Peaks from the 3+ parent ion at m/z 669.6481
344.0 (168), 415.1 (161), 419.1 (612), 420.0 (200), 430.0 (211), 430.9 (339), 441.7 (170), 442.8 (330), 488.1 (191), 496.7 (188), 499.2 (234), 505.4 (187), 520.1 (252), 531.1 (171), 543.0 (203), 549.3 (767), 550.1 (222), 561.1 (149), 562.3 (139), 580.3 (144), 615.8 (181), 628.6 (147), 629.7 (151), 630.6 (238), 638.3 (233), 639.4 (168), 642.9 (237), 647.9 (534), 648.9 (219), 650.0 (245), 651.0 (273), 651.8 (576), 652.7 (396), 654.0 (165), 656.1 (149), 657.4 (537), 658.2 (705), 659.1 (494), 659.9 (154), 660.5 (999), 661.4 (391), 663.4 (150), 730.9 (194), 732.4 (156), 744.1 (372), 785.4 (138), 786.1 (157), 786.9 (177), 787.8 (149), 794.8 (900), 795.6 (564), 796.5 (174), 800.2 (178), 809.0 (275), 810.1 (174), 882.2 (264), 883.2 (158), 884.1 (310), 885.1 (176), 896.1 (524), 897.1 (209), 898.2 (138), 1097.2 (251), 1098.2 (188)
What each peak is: 419.1 y3 | 420.0 y3 13C | 430.0 b3 | 441.7 y7^2+ | 442.8 b7^2+ | 499.2 b8^2+ | 520.1 y4 | 543.0 b4 | 744.1 b12^2+ | 794.8 b13^2+ | 882.2 y7 | 883.2 y7 13C | 884.1 b7 | 885.1 b7 13C
ID: HEYLPEDLQSM[Oxidation]QTPFR 99%
Mods: oxidation on M11; Theoretical neutral mass: 2005.9204 Da; Neutral mass: 2005.922 Da

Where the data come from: The digest was prepared with trypsin. Fragmentation | CID. Fragment m/z values are accurate only to about 0.5.